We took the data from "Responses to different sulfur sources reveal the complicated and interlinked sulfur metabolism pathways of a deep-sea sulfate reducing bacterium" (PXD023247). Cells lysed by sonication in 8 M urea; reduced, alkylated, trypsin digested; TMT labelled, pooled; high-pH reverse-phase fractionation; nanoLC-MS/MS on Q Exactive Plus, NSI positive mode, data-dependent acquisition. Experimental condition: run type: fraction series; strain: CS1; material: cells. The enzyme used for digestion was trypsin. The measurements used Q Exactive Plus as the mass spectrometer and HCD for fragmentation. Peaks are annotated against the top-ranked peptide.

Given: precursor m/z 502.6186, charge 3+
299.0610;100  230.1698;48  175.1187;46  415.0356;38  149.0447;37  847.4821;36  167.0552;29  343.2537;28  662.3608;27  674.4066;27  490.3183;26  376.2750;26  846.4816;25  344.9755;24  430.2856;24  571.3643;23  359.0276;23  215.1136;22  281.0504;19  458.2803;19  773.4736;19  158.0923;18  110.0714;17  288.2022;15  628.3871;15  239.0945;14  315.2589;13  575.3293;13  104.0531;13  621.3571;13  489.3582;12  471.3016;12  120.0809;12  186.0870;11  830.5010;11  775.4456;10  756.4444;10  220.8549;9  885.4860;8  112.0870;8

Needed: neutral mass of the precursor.
Taking the proton mass 1.00728 off the m/z and then multiplying by 3 gives 1504.834 Da.

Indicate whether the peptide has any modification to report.
Yes. Modification list: a TMT 6/10/11-plex tag on the N-terminus and a TMT 6/10/11-plex tag on K9.

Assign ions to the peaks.
104.05 -> imm. M, 230.17 -> cleaved tag, 376.28 -> y1, 430.29 -> a2, 458.28 -> b2, 490.32 -> y2, 571.36 -> b3, 621.36 -> y3, 628.39 -> b4, 756.44 -> b5, 885.49 -> b6

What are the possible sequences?
(+229.16)-DLIGQEMNK(+229.16) - firm

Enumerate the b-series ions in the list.
b2, b3, b4, b5 and b6.

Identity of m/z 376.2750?
m/z 376.2750, ion y1, the last residue (K), charge 1+.

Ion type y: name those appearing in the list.
y1, y2 and y3.